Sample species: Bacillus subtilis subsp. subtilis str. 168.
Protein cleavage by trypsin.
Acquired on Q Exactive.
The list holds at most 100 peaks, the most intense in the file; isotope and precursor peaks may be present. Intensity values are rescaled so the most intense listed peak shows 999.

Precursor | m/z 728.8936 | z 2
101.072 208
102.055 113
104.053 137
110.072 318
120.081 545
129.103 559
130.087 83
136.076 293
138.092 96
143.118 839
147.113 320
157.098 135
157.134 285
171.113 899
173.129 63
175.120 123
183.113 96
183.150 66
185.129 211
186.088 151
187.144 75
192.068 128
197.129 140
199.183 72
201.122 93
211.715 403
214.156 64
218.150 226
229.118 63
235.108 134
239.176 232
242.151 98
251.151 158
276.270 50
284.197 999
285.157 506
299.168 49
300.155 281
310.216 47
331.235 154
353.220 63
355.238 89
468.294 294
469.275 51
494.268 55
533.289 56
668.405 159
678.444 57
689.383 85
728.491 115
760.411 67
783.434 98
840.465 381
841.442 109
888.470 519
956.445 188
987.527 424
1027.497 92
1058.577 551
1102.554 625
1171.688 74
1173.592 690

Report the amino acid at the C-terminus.
K, lysine.

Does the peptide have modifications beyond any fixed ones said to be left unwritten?
The answer is no.

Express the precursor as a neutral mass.
A neutral mass of 1455.773 Da follows from (m/z − 1.00728) × 2.

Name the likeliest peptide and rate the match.
GLLADFGDSIHLAK 0.99

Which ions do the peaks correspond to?
147.11 y_1+ +K
218.15 y_2+ +A
331.24 y_3+ +L
468.29 y_4+ +H
668.41 y_6+ +SI
783.43 y_7+ +D
840.47 y_8+ +G
987.53 y_9+ +F
494.27 y_9++
1102.55 y_10+ +D
1173.59 y_11+ +A
171.11 b_2+ +GL
284.20 b_3+ +L
355.24 b_4+ +A
129.10 y_1-H2O+
130.09 y_1-NH3+
201.12 y_2-NH3+
143.12 a_2+
157.13 internal LA-CO
185.13 internal LA
251.15 internal IH
300.16 internal LAD
110.07 immonium H
120.08 immonium F

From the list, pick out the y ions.
y1, y2, y3, y4, y6, y7, y8, y9, y10 and y11.

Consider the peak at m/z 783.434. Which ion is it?
The annotation at m/z 783.434 is y_7+, which stands for the last 7 residues (DSIHLAK), charge 1+.

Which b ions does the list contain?
b2, b3 and b4.